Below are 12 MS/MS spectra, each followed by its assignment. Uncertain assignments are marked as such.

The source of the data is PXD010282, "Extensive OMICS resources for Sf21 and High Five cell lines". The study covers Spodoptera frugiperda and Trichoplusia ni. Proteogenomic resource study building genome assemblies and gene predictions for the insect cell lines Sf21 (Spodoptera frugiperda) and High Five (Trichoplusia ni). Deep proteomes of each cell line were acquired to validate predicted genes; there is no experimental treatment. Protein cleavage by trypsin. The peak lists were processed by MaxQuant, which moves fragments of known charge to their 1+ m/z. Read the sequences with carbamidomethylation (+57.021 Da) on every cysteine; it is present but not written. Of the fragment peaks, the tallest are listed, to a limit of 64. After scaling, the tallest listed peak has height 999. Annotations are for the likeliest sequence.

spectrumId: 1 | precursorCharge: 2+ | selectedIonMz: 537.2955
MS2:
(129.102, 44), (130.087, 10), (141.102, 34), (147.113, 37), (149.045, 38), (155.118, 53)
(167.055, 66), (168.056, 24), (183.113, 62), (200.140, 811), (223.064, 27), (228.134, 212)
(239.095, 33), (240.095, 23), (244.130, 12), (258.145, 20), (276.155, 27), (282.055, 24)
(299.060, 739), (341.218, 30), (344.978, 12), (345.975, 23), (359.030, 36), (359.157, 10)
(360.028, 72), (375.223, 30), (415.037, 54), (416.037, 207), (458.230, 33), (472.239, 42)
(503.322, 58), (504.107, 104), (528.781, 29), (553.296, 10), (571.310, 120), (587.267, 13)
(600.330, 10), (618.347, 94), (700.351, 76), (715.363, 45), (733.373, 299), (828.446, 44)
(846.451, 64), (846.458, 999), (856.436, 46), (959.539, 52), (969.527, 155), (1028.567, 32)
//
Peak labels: -
Leading candidate: no reliable match
Precursor neutral mass: 1072.576 Da

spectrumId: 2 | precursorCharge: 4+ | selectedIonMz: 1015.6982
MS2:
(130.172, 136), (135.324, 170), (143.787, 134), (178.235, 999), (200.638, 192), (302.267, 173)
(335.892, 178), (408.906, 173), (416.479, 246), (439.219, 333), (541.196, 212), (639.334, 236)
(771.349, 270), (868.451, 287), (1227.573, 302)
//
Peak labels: y3 +YEK = 439.219, y5 +SI = 639.334, y10 = 1227.573, b7 = 771.349
Leading candidate: EQDGEVLPMGSTVEM(ox)LSTENPDNDEVEETTQSIYEK
Estimated probability: 0.30
Alternative assignments: EQDGEVLPM(ox)GSTVEMLSTENPDNDEVEETTQSIYEK, 0.30
Precursor neutral mass: 4058.764 Da

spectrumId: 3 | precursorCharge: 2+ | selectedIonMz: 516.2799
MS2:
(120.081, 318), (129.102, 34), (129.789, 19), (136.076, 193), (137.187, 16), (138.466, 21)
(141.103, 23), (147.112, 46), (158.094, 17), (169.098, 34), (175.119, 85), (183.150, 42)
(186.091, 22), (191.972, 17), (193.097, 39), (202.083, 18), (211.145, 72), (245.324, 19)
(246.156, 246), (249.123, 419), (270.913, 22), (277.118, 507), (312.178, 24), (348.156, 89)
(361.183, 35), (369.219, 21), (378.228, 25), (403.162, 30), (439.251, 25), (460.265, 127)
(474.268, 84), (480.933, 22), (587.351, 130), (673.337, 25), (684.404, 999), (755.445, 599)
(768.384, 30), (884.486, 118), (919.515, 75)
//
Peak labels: y1 +K = 147.112, y5 = 684.404, y6 +A = 755.445, y6++ = 378.228, y7 +E = 884.486, b2 +FE = 277.118, b3 +A = 348.156, y1-H2O = 129.102, b6-NH3++ = 361.183, a2 = 249.123, immonium F = 120.081, immonium Y = 136.076
Leading candidate: FEAVYKFK
Estimated probability: 0.35
Precursor neutral mass: 1030.545 Da

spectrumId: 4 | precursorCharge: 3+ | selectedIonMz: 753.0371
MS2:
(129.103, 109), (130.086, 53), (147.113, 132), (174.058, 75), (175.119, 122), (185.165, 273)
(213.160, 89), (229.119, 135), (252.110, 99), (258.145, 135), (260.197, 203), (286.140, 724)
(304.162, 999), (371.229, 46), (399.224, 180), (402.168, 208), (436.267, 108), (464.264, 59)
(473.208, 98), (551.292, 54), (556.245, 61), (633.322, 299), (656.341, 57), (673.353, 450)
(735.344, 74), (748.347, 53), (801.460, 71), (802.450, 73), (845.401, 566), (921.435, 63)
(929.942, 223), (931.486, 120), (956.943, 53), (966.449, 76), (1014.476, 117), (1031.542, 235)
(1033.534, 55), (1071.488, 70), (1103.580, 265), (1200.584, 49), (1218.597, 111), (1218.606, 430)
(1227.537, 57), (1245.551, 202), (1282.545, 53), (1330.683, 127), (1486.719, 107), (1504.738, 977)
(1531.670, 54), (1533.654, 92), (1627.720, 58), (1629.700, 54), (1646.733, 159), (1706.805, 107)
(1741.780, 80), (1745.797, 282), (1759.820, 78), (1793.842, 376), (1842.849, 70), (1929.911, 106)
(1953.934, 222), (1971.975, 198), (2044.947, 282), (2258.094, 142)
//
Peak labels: -
Leading candidate: none found
Precursor neutral mass: 2256.089 Da

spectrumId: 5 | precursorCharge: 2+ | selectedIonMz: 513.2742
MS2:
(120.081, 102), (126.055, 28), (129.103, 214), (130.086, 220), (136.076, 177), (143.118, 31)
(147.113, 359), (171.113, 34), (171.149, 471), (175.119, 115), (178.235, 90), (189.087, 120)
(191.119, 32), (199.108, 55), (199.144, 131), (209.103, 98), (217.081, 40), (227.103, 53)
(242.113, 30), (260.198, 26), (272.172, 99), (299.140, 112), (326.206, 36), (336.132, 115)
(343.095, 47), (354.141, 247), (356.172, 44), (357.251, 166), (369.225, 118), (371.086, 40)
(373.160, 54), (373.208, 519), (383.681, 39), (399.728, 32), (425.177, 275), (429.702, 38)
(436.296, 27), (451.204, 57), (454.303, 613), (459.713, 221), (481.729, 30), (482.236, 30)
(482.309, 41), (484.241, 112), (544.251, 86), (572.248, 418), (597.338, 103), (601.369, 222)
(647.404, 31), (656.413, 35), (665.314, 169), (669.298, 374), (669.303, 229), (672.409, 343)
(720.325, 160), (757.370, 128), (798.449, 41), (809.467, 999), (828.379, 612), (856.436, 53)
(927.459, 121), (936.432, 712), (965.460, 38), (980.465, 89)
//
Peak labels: -
Leading candidate: not identified
Precursor neutral mass: 1024.534 Da

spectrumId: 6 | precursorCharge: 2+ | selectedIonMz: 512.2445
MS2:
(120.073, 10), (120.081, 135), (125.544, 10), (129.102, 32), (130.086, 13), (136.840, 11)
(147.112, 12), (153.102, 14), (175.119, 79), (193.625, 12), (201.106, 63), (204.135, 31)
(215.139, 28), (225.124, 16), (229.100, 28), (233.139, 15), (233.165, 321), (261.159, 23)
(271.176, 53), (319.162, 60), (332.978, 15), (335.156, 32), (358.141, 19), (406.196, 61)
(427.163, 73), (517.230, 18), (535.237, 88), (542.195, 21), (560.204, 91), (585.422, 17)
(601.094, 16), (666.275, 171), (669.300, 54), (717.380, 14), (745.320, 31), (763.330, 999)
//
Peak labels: -
Leading candidate: unassigned
Precursor neutral mass: 1022.474 Da

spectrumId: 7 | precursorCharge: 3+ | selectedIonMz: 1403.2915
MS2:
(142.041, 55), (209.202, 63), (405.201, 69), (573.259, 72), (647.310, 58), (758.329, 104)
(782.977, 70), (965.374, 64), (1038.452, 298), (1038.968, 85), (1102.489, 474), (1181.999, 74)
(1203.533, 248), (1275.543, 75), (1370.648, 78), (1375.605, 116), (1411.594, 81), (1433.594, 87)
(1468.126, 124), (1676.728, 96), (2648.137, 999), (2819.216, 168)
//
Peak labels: y3 +EEK = 405.201, y9 = 1102.489, y10 +T = 1203.533, y12 +DD = 1433.594, y18++ = 1038.452, y21++ +SAE = 1181.999, y24 +PST = 2648.137, b7 = 758.329, b13-H2O = 1370.648
Leading candidate: TPTTDNQTSETVIATPSTSAEPTSDNKDDTPVEQEDEEK
Estimated probability: 0.60
Precursor neutral mass: 4206.853 Da

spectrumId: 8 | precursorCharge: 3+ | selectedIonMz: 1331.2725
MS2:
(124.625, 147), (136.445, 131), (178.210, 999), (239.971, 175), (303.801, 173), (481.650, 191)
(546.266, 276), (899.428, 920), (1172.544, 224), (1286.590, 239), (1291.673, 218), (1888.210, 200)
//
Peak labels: y5 = 546.266, y8 +PQQ = 899.428, y12 = 1286.590
Leading candidate: DIQEPM(ox)LNVASSM(ox)AGNPFSGLVDNSVDGTNPQQGAENR
Estimated probability: 0.60
Precursor neutral mass: 3990.796 Da

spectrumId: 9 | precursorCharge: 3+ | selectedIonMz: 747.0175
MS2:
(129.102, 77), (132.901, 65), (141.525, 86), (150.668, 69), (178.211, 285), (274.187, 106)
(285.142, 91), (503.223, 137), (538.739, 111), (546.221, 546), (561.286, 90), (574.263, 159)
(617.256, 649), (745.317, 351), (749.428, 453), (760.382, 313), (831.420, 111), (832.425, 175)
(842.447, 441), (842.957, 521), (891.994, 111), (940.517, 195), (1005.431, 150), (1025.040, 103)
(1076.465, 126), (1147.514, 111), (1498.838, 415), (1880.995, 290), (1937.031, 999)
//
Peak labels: y5 = 561.286, y7 +AQ = 760.382, y8 +A = 831.420, b7 = 745.317, b9 +PY = 1005.431, b9++ = 503.223, b10 +A = 1076.465, b10++ = 538.739, b11 +A = 1147.514, b11++ = 574.263, y1-H2O = 129.102, y8 isotope = 832.425
Leading candidate: ADRDEASPYAAM(ox)LAAQDVAEK at M+1
Estimated probability: 0.90
Molecular formula: C93H148N26O36S
Calculated monoisotopic mass: 2237.0270 Da
Precursor neutral mass: 2238.031 Da (M+1 peak)
Order not fixed by the main ion series: A1-S7, P8-Y9, M12-L13, A15-Q16, D17-K21

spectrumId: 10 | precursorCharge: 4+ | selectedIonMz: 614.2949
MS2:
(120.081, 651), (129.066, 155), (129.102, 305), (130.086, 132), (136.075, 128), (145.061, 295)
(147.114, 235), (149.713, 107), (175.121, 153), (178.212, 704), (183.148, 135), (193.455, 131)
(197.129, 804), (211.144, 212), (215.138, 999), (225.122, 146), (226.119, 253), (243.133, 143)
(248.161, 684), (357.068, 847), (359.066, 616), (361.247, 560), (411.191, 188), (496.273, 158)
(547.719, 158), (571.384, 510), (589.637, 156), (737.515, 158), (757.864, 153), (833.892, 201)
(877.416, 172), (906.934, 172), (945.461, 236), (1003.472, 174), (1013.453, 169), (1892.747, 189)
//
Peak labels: -
Leading candidate: unknown
Precursor neutral mass: 2453.150 Da

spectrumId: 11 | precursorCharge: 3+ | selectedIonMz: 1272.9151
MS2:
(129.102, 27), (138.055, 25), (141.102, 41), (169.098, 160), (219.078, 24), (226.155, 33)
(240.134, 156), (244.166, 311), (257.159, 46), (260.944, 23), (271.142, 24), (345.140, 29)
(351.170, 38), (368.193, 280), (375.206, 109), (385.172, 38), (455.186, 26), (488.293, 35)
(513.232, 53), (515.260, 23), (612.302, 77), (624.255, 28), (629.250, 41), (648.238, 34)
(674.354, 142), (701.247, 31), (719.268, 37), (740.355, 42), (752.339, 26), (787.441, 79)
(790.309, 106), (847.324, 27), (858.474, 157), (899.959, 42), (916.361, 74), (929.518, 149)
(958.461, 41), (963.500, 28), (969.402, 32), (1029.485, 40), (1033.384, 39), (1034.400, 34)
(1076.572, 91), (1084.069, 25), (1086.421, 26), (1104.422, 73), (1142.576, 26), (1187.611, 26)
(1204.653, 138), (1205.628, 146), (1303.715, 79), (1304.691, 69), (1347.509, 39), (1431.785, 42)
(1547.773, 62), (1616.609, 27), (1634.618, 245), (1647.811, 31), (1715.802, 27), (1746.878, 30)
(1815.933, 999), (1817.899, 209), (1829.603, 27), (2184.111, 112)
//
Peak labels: y2 +PK = 244.166, y3 +M = 375.206, y4 +L = 488.293, y6 +GE = 674.354, y7 +L = 787.441, y8 +A = 858.474, y9 +A = 929.518, y10 +F = 1076.572, y11 +Q = 1204.653, y12 +V = 1303.715, y13 +Q = 1431.785, y15 +TD = 1647.811, y17 +PA = 1815.933, b2 +AM(ox) = 219.078, b7 = 648.238, b8 +A = 719.268, b9 +A = 790.309, b10 +G = 847.324, b12 +GE = 1033.384, b13 +A = 1104.422, b16 +GAD = 1347.509, b19 +SAE = 1634.618, y1-H2O = 129.102, y2-H2O = 226.155, y11-NH3 = 1187.611, y17-NH3++ = 899.959, y18-H2O++ = 963.500, b6-CH4SO = 455.186, b8-H2O = 701.247, b13-H2O = 1086.421, b19-H2O = 1616.609, internal-PA-CO = 141.102, internal-PA = 169.098, internal-PAA = 240.134, internal-AAQ = 271.142, internal-TDQ = 345.140, internal-PAAQ = 368.193, internal-SAEP = 385.172, internal-PATDQ = 513.232, internal-PATDQV = 612.302
Leading candidate: AM(ox)AGGDEAAGGEAGADSAEPAAQPATDQVQFAALGELMPK
Estimated probability: 0.99
Molecular formula: C159H250N44O61S2
Calculated monoisotopic mass: 3815.7254 Da
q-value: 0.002
Organism: Trichoplusia ni
Precursor neutral mass: 3815.723 Da
Order not fixed by the main ion series: A1-M2, A3-E7, G11-E12, G14-D16, S17-E19, P20-Q23, P24-A25, T26-D27, G35-E36, P39-K40

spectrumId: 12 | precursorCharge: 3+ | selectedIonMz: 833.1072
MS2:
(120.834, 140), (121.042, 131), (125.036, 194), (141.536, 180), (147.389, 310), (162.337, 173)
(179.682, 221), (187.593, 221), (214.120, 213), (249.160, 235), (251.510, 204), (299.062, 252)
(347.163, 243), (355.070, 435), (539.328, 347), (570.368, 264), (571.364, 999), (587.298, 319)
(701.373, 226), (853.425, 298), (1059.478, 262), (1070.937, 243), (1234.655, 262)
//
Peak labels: -
Leading candidate: unknown
Precursor neutral mass: 2496.300 Da